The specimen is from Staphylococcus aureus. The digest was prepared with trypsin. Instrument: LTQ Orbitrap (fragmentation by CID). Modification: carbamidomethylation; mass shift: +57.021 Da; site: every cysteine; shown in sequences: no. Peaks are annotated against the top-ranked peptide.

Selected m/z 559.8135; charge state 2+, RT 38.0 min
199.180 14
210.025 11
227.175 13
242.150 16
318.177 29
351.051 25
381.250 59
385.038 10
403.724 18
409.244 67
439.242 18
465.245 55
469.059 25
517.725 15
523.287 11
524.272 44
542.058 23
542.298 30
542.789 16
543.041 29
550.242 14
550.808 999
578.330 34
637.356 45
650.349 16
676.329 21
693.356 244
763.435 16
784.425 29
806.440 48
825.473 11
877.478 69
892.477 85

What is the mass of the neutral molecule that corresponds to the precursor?
1117.612 Da = 2 × (m/z − 1.00728).

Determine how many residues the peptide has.
The peptide is 10 residues long.

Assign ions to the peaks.
318.177 y3 +GNK; 465.245 y4 +F; 578.330 y5 +L; 693.356 y6 +D; 806.440 y7 +I; 403.724 y7++; 877.478 y8 +A; 439.242 y8++; 242.150 b2 +QL; 676.329 y6-NH3; 409.244 b4-NH3; 523.287 b5-H2O; 524.272 b5-NH3; 637.356 b6-NH3; 784.425 b7-NH3; 550.808 precursor-H2O++

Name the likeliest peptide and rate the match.
QLAIDLFGNK
Conf.: 99%

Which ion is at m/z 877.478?
The ion observed at m/z 877.478 is y8. It represents the last 8 residues (AIDLFGNK), charge 1+.

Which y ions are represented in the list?
y3, y4, y5, y6, y7 and y8.

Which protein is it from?
ATP-dependent Clp protease ATP-binding subunit ClpL (clpL, Q99R88), residues 469 to 478.

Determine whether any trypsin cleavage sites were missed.
Missed cleavages: none.